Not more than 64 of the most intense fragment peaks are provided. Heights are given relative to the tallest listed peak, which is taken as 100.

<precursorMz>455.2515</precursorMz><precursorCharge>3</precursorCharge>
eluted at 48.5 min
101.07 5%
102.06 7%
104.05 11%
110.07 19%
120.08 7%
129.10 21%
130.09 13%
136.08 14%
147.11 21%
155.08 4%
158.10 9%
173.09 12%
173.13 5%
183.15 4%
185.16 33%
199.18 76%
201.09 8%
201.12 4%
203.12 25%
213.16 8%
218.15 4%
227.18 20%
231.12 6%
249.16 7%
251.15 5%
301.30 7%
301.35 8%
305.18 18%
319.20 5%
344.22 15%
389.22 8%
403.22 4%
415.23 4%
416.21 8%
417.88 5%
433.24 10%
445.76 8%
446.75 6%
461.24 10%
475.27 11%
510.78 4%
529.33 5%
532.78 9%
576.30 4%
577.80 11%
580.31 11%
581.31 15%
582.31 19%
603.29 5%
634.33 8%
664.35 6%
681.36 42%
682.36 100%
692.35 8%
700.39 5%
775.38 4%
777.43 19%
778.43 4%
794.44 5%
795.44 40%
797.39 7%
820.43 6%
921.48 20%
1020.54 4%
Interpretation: VIMVTGD(-18.01)HPITAK - favoured; or VIMVT(-18.01)GDHPITAK - outside chance
These differ only in where the modification sits.
Precursor neutral mass: 1362.733 Da
Ion assignments for the leading candidate:
185.16: a2+
129.10: y1-H2O+
147.11: y1+
921.48: y9+
110.07: immonium H
130.09: y1-NH3+
104.05: immonium M
461.24: y9++
213.16: b2+
820.43: y8+
529.33: y5+
319.20: y3+
510.78: y10++
1020.54: y10+
576.30: y11++
218.15: y2+
201.12: y2-NH3+

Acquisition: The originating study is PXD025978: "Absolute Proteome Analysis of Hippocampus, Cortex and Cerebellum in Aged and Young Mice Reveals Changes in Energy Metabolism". The biological material was derived from Mus musculus. Recorded for this sample: strain: C57BL/10J; extract: SDS lysate, MED FASP LysC and trypsin digest. Peptides were produced with trypsin as the protease. Fragment spectra were generated by HCD and measured on Q Exactive HF.